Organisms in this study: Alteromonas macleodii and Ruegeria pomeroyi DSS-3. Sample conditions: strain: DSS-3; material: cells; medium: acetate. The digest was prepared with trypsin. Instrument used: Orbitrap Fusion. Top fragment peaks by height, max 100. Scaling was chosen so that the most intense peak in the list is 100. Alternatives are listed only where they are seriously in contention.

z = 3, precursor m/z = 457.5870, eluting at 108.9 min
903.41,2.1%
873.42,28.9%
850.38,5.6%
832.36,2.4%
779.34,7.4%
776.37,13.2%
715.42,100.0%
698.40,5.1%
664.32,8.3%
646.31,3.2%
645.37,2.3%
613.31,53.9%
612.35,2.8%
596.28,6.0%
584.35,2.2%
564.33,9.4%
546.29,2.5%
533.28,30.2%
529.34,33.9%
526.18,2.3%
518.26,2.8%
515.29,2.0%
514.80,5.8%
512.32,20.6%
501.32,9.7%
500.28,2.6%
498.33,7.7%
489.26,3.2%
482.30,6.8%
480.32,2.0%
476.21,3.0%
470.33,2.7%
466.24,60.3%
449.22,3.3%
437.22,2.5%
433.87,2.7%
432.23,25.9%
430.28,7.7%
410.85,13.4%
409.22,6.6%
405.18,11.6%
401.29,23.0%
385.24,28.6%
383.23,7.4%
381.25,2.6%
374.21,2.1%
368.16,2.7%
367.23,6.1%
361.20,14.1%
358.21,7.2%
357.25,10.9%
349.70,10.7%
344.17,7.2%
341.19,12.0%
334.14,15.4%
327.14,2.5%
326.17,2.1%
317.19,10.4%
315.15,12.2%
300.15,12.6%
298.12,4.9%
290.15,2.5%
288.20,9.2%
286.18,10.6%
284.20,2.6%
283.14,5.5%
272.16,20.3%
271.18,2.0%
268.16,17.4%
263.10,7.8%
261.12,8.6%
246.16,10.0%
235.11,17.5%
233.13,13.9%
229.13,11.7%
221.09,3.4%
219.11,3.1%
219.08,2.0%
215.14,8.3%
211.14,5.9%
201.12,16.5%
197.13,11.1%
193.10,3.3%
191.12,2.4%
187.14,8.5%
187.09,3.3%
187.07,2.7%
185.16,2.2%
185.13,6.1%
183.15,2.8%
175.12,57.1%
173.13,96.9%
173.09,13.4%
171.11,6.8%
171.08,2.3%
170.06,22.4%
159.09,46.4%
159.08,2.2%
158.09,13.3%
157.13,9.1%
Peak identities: {"175.12": "y1", "246.16": "y2", "409.22": "y3", "466.24": "y4", "613.31": "y5", "776.37": "y6", "873.42": "y7", "437.22": "y7++", "215.14": "b2", "286.18": "b3", "385.24": "b4", "498.33": "b5", "158.09": "y1-NH3", "229.13": "y2-NH3", "449.22": "y4-NH3", "596.28": "y5-NH3", "197.13": "b2-H2O", "268.16": "b3-H2O", "367.23": "b4-H2O", "480.32": "b5-H2O", "187.14": "a2", "357.25": "a4", "470.33": "a5", "272.16": "internal-TAV", "284.20": "internal-AVI", "368.16": "internal-YFG", "374.21": "internal-IPY", "381.25": "internal-AVIP"}
Sequence: ITAVIPYFGYAR
Est. probability: 99%
Precursor mass error: -0.2 ppm
Intensity explained: 34%